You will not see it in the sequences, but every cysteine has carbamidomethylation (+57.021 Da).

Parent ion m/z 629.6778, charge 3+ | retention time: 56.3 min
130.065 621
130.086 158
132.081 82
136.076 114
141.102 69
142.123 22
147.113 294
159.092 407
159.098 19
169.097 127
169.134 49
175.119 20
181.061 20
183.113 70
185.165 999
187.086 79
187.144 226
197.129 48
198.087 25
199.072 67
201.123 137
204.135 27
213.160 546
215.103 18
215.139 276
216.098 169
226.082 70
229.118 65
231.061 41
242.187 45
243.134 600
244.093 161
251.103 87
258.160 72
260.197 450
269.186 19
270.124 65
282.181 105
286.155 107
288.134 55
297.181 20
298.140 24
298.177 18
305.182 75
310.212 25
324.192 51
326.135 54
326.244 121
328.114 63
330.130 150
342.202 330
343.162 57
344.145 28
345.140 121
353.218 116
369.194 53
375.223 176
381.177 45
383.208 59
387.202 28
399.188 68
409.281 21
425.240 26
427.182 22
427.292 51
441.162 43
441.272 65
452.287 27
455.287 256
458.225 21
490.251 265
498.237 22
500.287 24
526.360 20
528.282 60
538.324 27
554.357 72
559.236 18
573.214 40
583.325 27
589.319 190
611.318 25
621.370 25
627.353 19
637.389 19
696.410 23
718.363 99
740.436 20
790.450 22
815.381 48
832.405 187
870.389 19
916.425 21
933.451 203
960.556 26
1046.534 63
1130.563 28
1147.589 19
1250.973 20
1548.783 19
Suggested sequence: LVLEVWTLTNEVDDLK (0.99)
Mods: none | Error: +4.2 ppm | Share of listed intensity explained: 75% | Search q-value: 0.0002 | Precursor neutral mass: 1886.012 Da | Stretches of unproven order: L1-V2
Assignments:
- y(1), 147.113
- y(2), 260.197
- y(3), 375.223
- y(4), 490.251
- y(5), 589.319
- y(6), 718.363
- y(7), 832.405
- y(8), 933.451
- y(9), 1046.534
- y(10), 1147.589
- b(2), 213.160
- b(3), 326.244
- b(4), 455.287
- b(5), 554.357
- b(6), 740.436
- y(1)-NH3, 130.086
- y(2)-H2O, 242.187
- y(5)-H2O++, 286.155
- y(7)-NH3, 815.381
- y(8)-NH3, 916.425
- y(8)-H2O++, 458.225
- y(10)-NH3, 1130.563
- a(2), 185.165
- a(4), 427.292
- a(5), 526.360
- internal TL-CO, 187.144
- internal TL-H2O, 197.129
- internal TN-H2O, 198.087
- internal EV-CO, 201.123
- internal VD, 215.103
- internal TL, 215.139
- internal TN, 216.098
- internal NE-H2O, 226.082
- internal EV, 229.118
- internal DD, 231.061
- internal LE, 243.134
- internal NE, 244.093
- internal WT-H2O, 270.124
- internal WT, 288.134
- internal VLE-H2O, 324.192
- internal EVD-H2O, 326.135
- internal VDD, 330.130
- internal VLE, 342.202
- internal NEV, 343.162
- internal EVD, 344.145
- internal TNE, 345.140
- internal VWT-H2O, 369.194
- internal VWT, 387.202
- internal VLEV, 441.272
- internal VWTL, 500.287
- internal LEVW, 528.282
- W immonium, 159.092

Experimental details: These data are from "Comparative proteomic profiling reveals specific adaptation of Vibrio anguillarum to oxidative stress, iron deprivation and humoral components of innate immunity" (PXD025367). Sample conditions: organism: Vibrio anguillarum. Digestion: trypsin. The fragmentation method was HCD, and the measurements were made on Q Exactive.